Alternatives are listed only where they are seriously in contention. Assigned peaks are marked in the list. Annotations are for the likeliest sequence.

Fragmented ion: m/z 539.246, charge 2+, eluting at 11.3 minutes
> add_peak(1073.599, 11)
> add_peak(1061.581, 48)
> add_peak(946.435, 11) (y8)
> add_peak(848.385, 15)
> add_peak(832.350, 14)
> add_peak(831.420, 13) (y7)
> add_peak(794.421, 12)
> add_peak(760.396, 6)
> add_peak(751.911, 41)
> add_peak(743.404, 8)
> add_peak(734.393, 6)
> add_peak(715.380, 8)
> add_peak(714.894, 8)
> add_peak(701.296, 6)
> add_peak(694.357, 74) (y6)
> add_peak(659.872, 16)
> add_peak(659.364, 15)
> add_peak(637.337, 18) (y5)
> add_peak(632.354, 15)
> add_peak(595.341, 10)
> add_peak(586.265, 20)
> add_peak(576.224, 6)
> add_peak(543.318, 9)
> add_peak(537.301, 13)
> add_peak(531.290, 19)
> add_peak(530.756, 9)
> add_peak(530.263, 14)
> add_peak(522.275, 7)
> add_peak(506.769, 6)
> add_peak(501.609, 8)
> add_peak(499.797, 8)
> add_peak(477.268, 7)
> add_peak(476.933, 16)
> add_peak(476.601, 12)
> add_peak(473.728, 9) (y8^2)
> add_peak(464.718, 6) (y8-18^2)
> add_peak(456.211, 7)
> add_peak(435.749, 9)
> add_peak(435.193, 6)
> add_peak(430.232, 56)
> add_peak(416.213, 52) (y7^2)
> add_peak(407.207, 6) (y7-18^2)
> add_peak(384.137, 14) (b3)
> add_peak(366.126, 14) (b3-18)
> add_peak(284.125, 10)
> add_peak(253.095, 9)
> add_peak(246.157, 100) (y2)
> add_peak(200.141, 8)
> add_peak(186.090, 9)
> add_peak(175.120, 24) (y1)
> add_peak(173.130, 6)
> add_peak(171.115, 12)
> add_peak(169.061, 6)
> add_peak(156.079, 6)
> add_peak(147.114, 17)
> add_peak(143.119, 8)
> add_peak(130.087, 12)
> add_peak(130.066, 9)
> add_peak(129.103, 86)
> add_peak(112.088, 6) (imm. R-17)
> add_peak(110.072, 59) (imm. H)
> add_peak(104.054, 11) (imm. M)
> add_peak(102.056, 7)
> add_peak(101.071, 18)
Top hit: MDHGYLDAR
Probability: 0.99
PTMs: none; Formula: C45H68N14O15S; Protein match: UDP-N-acetylglucosamine 1-carboxyvinyltransferase (murA, A0A8S0VVK7); Location: 139-147; Observed mass: 1076.477 Da; Residues the ladder does not order: Y5-D7
Probable second peptide in the scan: IGQGAKPGIGGHLPGEK, 3+, precursor 539.31. Ions: y1 147.11, b2 171.12, y4 430.23, y5 543.32, y8 794.42, y11 1061.58, b12 1073.60

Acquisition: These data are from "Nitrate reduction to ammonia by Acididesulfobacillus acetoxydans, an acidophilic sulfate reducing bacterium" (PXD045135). Material from Acididesulfobacillus acetoxydans was analysed. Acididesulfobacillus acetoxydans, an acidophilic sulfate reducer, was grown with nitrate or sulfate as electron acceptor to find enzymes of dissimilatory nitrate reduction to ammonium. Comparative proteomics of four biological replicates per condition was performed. The sample was digested using trypsin. Note that the data were acquired on Orbitrap Exploris 480 with HCD fragmentation.